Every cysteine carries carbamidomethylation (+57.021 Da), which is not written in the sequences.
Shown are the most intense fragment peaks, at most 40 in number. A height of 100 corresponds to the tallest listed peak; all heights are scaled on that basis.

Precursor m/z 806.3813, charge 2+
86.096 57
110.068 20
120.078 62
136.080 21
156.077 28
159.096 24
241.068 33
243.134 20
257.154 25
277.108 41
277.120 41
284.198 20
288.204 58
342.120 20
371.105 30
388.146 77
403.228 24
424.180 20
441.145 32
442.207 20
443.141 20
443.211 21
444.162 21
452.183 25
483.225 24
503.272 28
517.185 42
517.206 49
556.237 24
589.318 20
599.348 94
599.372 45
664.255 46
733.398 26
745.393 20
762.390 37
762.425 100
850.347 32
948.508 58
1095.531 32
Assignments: 86.096 is L/I immonium, 120.078 is F immonium, 288.204 is y2, 388.146 is b3, 403.228 is y3, 517.185 is b4, 599.348 is y5, 664.255 is b5, 745.393 is y6-NH3, 762.425 is y6, 850.347 is b6, 948.508 is y7
Possible peptides:
1) (-17.03)-QEFEFWYPVDLR [almost certain]
Mods: cyclisation to pyroglutamate on the N-terminus
Explained intensity: 47%
Source protein: Leucine--tRNA ligase, cytoplasmic (LARS1, Q9P2J5)
Protein positions: 660-671
Protein's organism: Homo sapiens
Neutral mass: 1610.748 Da

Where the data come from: Derived from Homo sapiens. Conditions of this sample: material: induced pluripotent stem cells; strain: 32R1-P32. Protein cleavage by trypsin. The spectra were recorded on TripleTOF 5600.